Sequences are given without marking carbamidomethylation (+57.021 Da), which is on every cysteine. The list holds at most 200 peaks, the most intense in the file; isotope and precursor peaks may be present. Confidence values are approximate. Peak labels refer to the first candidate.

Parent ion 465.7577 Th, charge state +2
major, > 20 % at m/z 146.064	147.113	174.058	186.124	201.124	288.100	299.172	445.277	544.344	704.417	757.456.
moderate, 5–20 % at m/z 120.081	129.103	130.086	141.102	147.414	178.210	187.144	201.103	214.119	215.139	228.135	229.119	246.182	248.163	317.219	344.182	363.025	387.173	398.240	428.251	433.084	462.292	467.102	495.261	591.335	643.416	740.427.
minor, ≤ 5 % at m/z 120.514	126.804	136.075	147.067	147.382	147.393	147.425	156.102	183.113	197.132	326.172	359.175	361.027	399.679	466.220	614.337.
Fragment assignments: 129.103 y_1-H2O | 130.086 y_1-NH3 | 146.064 a_1 | 147.067 a_1 isotope | 147.113 y_1 | 174.058 b_1 | 186.124 internal NV-CO | 214.119 internal NV | 228.135 internal VQ | 246.182 y_2 | 288.100 b_2 | 299.172 internal VQA | 317.219 y_3 | 359.175 a_3 | 387.173 b_3 | 398.240 internal VVQA | 428.251 y_4-NH3 | 445.277 y_4 | 544.344 y_5 | 643.416 y_6 | 740.427 y_7-NH3 | 757.456 y_7
Possible sequences:
1) (+42.01)-MNVVQAVK 0.99
Mods: acetylation on the N-terminus
Formula: C40H71N11O12S
Monoisotopic mass: 929.5004 Da
Mass error: +0.4 ppm
Intensity explained: 57%
Bonds covered: 7 of 7
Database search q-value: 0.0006
Source protein: Vacuolar protein sorting-associated protein 45 (LOC113495991, A0A7E5VR75)
Location: 1-8
Observed mass: 929.501 Da

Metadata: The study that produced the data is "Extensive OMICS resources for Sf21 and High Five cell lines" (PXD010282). Species listed for the study: Spodoptera frugiperda and Trichoplusia ni. Experimental condition: strain: High Five; material: cells; extract: tryptic peptides, high pH reversed-phase prefractionated; method: MaxQuant Andromeda peak list, HCD FTMS. The protease here was trypsin. The peak lists were processed by MaxQuant, which moves fragments of known charge to their 1+ m/z.